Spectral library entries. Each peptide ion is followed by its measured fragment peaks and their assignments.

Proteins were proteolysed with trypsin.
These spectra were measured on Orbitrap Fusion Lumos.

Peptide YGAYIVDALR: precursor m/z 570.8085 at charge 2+
110.071	21	?
120.081	74	?
129.102	100	?
130.086	16	?
136.076	91	Imm-Y
147.113	33	?
169.134	26	?
173.129	22	?
175.119	38	y1
183.149	16	?
185.165	20	?
187.144	15	?
197.128	17	?
199.180	15	?
201.124	28	?
208.109	12	?
212.103	13	?
215.139	13	?
221.092	36	b2
226.119	12	?
244.166	13	?
292.130	26	b3
334.108	12	?
359.189	24	?
402.225	12	?
562.318	33	?
573.338	33	y5
607.323	20	?
686.422	31	y6
708.405	21	?
729.421	17	?
803.439	26	?
813.448	14	?
849.483	29	y7
867.491	11	?
878.506	18	?
912.511	20	?
916.530	15	?
920.526	14	y8
977.545	25	y9
Posterior probability: 0.99